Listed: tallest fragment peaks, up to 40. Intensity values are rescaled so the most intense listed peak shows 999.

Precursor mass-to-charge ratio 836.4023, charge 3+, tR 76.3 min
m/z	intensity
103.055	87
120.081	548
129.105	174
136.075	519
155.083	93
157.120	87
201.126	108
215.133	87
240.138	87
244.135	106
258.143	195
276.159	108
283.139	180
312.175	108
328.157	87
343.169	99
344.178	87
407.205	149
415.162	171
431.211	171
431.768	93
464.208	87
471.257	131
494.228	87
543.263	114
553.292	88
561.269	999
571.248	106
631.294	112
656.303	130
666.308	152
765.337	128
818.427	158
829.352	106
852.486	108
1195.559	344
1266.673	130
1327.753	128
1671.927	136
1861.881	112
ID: STLEVGDKSYDYFALSAVPGMEK
Reliability: possible
Neutral mass: 2506.185 Da
Peak annotations: 120.081 is Imm-F, 136.075 is Imm-Y, 155.083 is int(PG), 258.143 is y2-18, 276.159 is y2, 407.205 is b8-17^2+, 415.162 is int(PGME), 431.211 is b4, 494.228 is int(DKSY), 543.263 is y5-18, 561.269 is y5, 1195.559 is b11

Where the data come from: The sample analysed here came from Corynebacterium glutamicum ATCC 13032. The study examines how the soil bacterium Corynebacterium glutamicum adjusts its proteome to iron limitation during growth in glucose minimal medium. Wild-type cells were grown with regular (36 µM) or low (1 µM) iron in biological triplicates, with technical replicates, and harvested in late exponential phase. They were analysed by shotgun nanoLC-MS/MS and SWATH-MS quantification. The sample: strain: ATCC 13032; genotype: wild type; material: cells; medium: glucose minimal medium; time: late exponential phase; treatment: regular iron; dose: 36 µM iron. Protease: trypsin. The data come from TripleTOF 6600.